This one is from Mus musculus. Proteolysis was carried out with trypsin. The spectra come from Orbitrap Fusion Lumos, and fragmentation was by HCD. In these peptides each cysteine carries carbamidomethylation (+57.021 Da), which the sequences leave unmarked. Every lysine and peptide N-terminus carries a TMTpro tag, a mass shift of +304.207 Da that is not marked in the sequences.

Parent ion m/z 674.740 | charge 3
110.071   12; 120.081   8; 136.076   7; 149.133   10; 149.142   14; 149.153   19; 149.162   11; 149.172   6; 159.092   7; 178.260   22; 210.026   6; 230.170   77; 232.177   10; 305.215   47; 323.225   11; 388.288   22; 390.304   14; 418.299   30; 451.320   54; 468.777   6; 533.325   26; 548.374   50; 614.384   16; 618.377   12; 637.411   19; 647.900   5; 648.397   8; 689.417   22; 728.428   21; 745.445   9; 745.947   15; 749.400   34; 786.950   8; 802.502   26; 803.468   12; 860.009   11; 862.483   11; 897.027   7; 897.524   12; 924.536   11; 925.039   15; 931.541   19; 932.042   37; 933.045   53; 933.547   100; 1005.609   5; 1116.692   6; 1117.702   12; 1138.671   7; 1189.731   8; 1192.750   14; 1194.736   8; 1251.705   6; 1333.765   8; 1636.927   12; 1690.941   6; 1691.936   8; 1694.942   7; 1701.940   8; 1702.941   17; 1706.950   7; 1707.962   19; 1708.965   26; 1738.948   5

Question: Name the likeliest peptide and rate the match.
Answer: LDTDLKNYK (99%)

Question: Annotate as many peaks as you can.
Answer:
m/z 451.320: y(1)
m/z 614.384: y(2)
m/z 728.428: y(3)
m/z 637.411: y(5)²⁺
m/z 745.445: y(7)²⁺
m/z 418.299: b(1)
m/z 533.325: b(2)
m/z 749.400: b(4)
m/z 862.483: b(5)
m/z 647.900: b(6)²⁺
m/z 390.304: a(1)
m/z 136.076: imm. Y
m/z 305.215: cleaved tag
m/z 648.397: b(6)²⁺ isotope
m/z 745.947: y(7)²⁺ isotope